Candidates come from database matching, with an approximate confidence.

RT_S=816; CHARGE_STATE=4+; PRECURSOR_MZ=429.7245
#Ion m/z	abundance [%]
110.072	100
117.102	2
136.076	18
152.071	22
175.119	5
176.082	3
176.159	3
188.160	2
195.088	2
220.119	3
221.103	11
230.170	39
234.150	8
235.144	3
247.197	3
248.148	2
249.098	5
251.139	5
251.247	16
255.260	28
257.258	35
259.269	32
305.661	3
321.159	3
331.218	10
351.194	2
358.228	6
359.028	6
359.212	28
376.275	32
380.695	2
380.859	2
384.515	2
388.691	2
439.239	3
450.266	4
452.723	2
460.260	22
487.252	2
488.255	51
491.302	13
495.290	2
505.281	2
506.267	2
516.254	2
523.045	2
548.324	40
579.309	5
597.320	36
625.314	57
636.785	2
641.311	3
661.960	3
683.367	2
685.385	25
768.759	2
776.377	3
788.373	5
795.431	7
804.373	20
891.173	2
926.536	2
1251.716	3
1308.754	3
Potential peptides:
* [TMT6plex]-EEH[Oxidation]YVQHGDK[TMT6plex]	0.85
Modified residues: a TMT 6/10/11-plex tag on the N-terminus, oxidation on H3 and a TMT 6/10/11-plex tag on K10 | Chemical formula: C69[13C]8H116N18[15N]2O24 | Bond coverage: 8 of 9 | Measured neutral mass: 1714.869 Da
What each peak is: y(1) (376.28), y(2) (491.30), y(3) (548.32), y(4) (685.39), b(1) (359.21), b(2) (488.26), b(3) (641.31), b(3) 2+ (321.16), b(4) (804.37), b(6) 2+ (516.25), y(5)-H2O (795.43), a(1) (331.22), a(2) (460.26), a(4) (776.38), internal HG (195.09), imm H (110.07), imm Y (136.08), cleaved tag (230.17)

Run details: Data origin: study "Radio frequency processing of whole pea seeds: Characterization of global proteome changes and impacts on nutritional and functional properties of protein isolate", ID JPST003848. The sample originates from Lathyrus oleraceus subsp. oleraceus. Yellow pea seeds were treated with radio frequency processing and the protein isolate was analysed by TMT-labelled global proteomics. Runs are fractions of two TMT plexes; the mixed conditions are labelled within each run. Sample conditions: material: seed protein isolate. Proteins were digested with trypsin. Spectra from Q Exactive.